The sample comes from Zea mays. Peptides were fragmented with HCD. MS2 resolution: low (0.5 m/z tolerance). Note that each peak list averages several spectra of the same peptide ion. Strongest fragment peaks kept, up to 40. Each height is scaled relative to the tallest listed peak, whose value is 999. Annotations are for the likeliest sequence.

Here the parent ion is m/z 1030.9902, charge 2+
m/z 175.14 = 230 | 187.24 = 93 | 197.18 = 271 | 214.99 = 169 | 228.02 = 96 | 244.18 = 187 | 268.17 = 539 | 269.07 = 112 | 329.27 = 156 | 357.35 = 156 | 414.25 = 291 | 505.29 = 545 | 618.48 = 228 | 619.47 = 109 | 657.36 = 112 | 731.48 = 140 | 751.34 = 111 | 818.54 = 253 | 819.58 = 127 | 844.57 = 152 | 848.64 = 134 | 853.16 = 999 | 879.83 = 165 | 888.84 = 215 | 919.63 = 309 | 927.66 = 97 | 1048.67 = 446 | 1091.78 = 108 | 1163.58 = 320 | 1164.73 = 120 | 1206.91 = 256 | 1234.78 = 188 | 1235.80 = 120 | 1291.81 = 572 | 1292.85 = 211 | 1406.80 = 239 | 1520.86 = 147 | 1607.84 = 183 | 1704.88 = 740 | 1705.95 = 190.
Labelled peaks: y1+ at 175.14, y4+ at 505.29, y5+ at 618.48, y6+ at 731.48, y7+ at 818.54, y8+ at 919.63, y9+ at 1048.67, y10+ at 1163.58, y11+ at 1234.78, y12+ at 1291.81, y13+ at 1406.80, y14+ at 1520.86, y15+ at 1607.84, y16+ at 1704.88, y16++ at 853.16, y17++ at 888.84, b4+ at 357.35, b2-H2O+ at 197.18, b3-H2O+ at 268.17, a2+ at 187.24, a4+ at 329.27, y5+ M+1 at 619.47, y7+ M+1 at 819.58, y10+ M+1 at 1164.73, y11+ M+1 at 1235.80, y12+ M+1 at 1292.85, y16+ M+1 at 1705.95
Call: LTAAPSNDGADETSLLSQDR (99%)
Molecular formula: C83H137N25O36; Calculated monoisotopic mass: 2059.9658 Da; Explained intensity: 80%; Residues whose order the peaks leave open: L1-A3, S17-D19